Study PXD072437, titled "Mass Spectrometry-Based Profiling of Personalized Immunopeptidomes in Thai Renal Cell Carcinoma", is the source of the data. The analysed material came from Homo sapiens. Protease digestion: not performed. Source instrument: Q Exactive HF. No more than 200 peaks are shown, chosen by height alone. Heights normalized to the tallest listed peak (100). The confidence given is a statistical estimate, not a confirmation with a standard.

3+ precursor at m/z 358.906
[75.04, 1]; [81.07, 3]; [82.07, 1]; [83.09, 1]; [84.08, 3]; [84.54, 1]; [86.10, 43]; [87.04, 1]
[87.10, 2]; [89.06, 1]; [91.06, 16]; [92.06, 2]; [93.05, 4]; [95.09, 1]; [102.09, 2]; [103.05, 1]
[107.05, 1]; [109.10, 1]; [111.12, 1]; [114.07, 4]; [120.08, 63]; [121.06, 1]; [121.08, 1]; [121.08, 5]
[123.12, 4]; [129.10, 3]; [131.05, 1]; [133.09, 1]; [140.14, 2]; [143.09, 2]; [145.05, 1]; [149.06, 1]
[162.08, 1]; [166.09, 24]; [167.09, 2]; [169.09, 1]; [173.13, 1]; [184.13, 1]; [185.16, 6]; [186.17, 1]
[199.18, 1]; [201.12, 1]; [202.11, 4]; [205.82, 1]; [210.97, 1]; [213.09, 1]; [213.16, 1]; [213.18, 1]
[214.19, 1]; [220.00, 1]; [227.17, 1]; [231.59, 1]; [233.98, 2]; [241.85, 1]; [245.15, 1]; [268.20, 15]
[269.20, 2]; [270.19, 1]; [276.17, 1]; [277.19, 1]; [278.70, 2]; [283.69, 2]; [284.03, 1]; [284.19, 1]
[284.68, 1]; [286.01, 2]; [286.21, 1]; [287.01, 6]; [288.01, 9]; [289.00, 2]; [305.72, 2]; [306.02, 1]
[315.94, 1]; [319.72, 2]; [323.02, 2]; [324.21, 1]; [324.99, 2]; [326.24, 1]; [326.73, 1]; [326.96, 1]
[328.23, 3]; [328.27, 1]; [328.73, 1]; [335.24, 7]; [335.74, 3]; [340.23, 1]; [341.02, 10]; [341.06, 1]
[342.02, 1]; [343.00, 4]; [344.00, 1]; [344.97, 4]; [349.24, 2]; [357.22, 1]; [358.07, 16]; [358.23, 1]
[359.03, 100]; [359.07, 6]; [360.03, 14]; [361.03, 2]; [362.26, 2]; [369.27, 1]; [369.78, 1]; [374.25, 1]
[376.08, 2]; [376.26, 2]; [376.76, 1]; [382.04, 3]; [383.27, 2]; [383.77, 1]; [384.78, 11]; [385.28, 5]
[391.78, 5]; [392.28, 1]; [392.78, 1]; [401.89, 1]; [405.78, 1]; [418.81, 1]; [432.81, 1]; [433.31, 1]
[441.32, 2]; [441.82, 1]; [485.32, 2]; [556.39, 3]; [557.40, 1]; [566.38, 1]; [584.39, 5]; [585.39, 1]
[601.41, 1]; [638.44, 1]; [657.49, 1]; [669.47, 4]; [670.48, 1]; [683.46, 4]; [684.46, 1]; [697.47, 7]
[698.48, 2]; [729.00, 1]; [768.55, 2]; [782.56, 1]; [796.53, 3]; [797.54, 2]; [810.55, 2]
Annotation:
mz,ion
166.09,y1 +F
201.12,b2 +LS
357.22,b3 +R
485.32,b4 +K
584.39,b5 +V
697.47,b6 +L
349.24,b6++
796.53,b7 +V
566.38,b5-H2O
283.69,b5-H2O++
284.19,b5-NH3++
340.23,b6-H2O++
173.13,a2
556.39,a5
669.47,a6
768.55,a7
185.16,internal VL-CO
213.16,internal VL
326.24,internal LVL
84.08,K-NH3 immonium
86.10,L/I immonium
120.08,F immonium
87.10,L/I immonium isotope
121.08,F immonium isotope
167.09,y1 isotope
186.17,internal VL-CO isotope
358.23,b3 isotope
557.40,a5 isotope
585.39,b5 isotope
670.48,a6 isotope
698.48,b6 isotope
797.54,b7 isotope
Call: LSRKVLVLF (prob. 0.99)
Theoretical neutral mass: 1073.6961 Da | Bond coverage: 7 of 8 | Order taken from the database: L1-S2